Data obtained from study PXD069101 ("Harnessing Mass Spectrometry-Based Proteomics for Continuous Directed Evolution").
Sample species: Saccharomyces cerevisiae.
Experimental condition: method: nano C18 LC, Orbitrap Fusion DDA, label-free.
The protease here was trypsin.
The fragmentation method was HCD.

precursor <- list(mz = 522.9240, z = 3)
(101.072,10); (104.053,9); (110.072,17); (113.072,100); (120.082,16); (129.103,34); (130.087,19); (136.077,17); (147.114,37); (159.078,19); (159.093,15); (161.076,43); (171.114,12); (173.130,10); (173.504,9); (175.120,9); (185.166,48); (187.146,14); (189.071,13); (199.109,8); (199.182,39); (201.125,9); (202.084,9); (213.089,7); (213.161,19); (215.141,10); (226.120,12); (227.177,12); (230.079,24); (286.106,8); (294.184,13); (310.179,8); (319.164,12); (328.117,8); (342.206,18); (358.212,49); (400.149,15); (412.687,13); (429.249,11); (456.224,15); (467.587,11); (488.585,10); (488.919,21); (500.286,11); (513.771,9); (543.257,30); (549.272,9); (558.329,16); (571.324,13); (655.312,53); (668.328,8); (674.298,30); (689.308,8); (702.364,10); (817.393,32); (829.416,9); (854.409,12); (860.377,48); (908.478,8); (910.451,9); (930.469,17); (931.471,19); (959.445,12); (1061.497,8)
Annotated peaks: y(1) 147.114, y(2) 310.179, y(5) 668.328, y(6) 854.409, y(8)^2 549.272, y(10)^2 655.312, b(2) 159.078, y(1)-H2O 129.103, y(1)-NH3 130.087, Imm-Q 101.072, Imm-Y 136.077, Imm-W 159.093
Top candidate: TGVPDDKWEQTYK 99%
Modified residues: none; Monoisotopic mass: 1565.7362 Da; Intensity explained: 20%; Protein: Fatty acid synthase subunit beta (FAS1, P07149); Species: Saccharomyces cerevisiae